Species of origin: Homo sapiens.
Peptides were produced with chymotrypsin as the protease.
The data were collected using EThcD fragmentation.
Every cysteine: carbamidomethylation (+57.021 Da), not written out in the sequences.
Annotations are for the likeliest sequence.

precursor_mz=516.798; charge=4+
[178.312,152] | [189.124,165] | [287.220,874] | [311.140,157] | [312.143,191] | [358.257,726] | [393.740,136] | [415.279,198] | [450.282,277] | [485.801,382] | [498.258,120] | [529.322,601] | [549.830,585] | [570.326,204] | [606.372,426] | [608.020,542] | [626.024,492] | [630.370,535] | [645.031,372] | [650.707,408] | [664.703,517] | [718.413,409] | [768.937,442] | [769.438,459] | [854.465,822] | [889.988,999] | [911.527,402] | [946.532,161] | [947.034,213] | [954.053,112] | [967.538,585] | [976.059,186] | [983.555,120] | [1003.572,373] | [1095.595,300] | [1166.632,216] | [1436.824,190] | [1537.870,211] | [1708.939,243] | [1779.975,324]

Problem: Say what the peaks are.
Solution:
y(2) +GL	189.124
y(9)	983.555
z(9)	967.538
z(10) +Q	1095.595
z(11) +A	1166.632
z(13)(2+) +RI	718.413
z(14)(2+) +T	768.937
z(17)(2+) +AGN	889.988
z(18)(2+) +L	946.532
b(7)	769.438
b(17)(3+)	626.024
b(18)(3+) +G	645.031
c(2) +RL	287.220
c(3) +A	358.257
c(4) +G	415.279
c(5) +N	529.322
c(6) +T	630.370
c(7)(2+) +R	393.740
c(8)(2+) +I	450.282
c(9)(2+) +A	485.801
c(10)(2+) +Q	549.830
c(11)(2+) +L	606.372
c(15)(3+)	570.326
c(16)(2+) +L	911.527
c(16)(3+)	608.020
c(18)(3+) +AG	650.707
z(13)+H	1436.824
z(14)+H	1537.870
z(16)+H	1708.939
z(17)+H	1779.975
z(18)(2+) 13C	947.034

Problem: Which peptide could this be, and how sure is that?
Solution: RLAGNTRIAQLRPEDLAGL (0.99)

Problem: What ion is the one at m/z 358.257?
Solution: It is c(3) at m/z 358.257: the first 3 residues (RLA), charge 1+.

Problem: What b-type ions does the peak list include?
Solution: b7, b17 and b18.

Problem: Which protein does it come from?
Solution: Vasorin (VASN, Q6EMK4), residues 245 to 263.